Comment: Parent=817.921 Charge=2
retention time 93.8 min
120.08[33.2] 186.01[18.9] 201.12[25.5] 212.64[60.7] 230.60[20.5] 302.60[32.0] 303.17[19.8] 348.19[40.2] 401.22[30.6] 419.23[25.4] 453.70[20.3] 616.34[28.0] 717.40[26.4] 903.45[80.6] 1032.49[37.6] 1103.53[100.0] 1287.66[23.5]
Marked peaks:
120.08,F immonium
201.12,b2
348.19,b3
401.22,b4-H2O
419.23,b4
616.34,y6
717.40,y7
903.45,y9
1032.49,y10
1103.53,y11
1287.66,y13
Top hit: SLFALAEADTGPSLSR
Conf.: 0.99
Modified residues: none
Intensity explained: 72%
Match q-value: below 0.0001
Neutral mass: 1633.827 Da
Order not shown by the fragments: S1-L2, A8-D9, G11-R16

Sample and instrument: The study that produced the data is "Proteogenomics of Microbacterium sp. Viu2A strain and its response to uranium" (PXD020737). The analysed material came from Microbacterium sp. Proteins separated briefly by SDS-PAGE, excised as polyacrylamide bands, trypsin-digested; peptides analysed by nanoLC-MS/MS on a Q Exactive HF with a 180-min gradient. The peptides result from digestion with trypsin. The instrument in this experiment was Q Exactive HF.